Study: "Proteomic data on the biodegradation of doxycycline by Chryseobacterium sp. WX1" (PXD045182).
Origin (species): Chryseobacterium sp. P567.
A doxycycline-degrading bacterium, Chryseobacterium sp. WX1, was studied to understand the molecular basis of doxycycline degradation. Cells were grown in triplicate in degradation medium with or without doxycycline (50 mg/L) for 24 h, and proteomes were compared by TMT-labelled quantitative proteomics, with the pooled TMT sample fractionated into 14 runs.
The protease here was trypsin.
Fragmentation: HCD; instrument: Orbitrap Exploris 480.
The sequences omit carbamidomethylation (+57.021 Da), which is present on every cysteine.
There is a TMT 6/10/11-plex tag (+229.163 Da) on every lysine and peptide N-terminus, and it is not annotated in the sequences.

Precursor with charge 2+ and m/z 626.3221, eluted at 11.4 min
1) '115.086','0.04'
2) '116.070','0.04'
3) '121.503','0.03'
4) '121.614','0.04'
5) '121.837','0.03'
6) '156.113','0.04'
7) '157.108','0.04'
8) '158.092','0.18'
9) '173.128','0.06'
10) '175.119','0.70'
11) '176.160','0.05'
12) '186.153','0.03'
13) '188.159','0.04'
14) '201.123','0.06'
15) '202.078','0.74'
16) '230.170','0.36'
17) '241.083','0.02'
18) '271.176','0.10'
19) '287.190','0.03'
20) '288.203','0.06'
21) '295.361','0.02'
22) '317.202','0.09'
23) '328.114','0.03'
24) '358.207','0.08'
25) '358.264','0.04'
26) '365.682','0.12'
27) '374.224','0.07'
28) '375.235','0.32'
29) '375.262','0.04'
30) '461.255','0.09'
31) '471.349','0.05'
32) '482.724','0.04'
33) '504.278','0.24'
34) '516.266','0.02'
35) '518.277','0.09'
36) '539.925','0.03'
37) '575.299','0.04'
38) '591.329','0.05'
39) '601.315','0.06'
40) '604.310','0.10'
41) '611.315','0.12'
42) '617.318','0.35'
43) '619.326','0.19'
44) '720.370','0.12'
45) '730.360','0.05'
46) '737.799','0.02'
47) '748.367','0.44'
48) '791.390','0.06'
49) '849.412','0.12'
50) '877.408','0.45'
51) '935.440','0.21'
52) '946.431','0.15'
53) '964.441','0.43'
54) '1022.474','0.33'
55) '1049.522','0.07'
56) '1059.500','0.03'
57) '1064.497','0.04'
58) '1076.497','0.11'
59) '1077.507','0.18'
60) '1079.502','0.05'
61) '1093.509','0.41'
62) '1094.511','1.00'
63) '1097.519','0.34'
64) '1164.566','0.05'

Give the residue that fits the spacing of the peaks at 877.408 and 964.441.
The residue mass of serine (S) is 87.032, which matches the gap of 87.033.

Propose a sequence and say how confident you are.
1. SGSGTEESLR (confidence 99%)

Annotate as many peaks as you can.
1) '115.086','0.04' unknown
2) '116.070','0.04' unknown
3) '121.503','0.03' unknown
4) '121.614','0.04' unknown
5) '121.837','0.03' unknown
6) '156.113','0.04' unknown
7) '157.108','0.04' y1-H2O+
8) '158.092','0.18' y1-NH3+
9) '173.128','0.06' internal SL-CO
10) '175.119','0.70' y1+
11) '176.160','0.05' unknown
12) '186.153','0.03' unknown
13) '188.159','0.04' unknown
14) '201.123','0.06' internal SL
15) '202.078','0.74' unknown
16) '230.170','0.36' intact tag
17) '241.083','0.02' unknown
18) '271.176','0.10' y2-NH3+
19) '287.190','0.03' unknown
20) '288.203','0.06' y2+
21) '295.361','0.02' unknown
22) '317.202','0.09' b1+
23) '328.114','0.03' unknown
24) '358.207','0.08' y3-NH3+
25) '358.264','0.04' unknown
26) '365.682','0.12' unknown
27) '374.224','0.07' b2+
28) '375.235','0.32' y3+
29) '375.262','0.04' unknown
30) '461.255','0.09' b3+
31) '471.349','0.05' unknown
32) '482.724','0.04' unknown
33) '504.278','0.24' y4+
34) '516.266','0.02' unknown
35) '518.277','0.09' b4+
36) '539.925','0.03' unknown
37) '575.299','0.04' unknown
38) '591.329','0.05' a5+
39) '601.315','0.06' b5-H2O+
40) '604.310','0.10' unknown
41) '611.315','0.12' unknown
42) '617.318','0.35' precursor-H2O++
43) '619.326','0.19' b5+
44) '720.370','0.12' a6+
45) '730.360','0.05' b6-H2O+
46) '737.799','0.02' unknown
47) '748.367','0.44' b6+
48) '791.390','0.06' y7+
49) '849.412','0.12' a7+
50) '877.408','0.45' b7+
51) '935.440','0.21' y9+
52) '946.431','0.15' b8-H2O+
53) '964.441','0.43' b8+
54) '1022.474','0.33' unknown
55) '1049.522','0.07' unknown
56) '1059.500','0.03' unknown
57) '1064.497','0.04' unknown
58) '1076.497','0.11' unknown
59) '1077.507','0.18' unknown
60) '1079.502','0.05' unknown
61) '1093.509','0.41' unknown
62) '1094.511','1.00' unknown
63) '1097.519','0.34' unknown
64) '1164.566','0.05' unknown

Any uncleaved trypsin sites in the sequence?
No site was missed.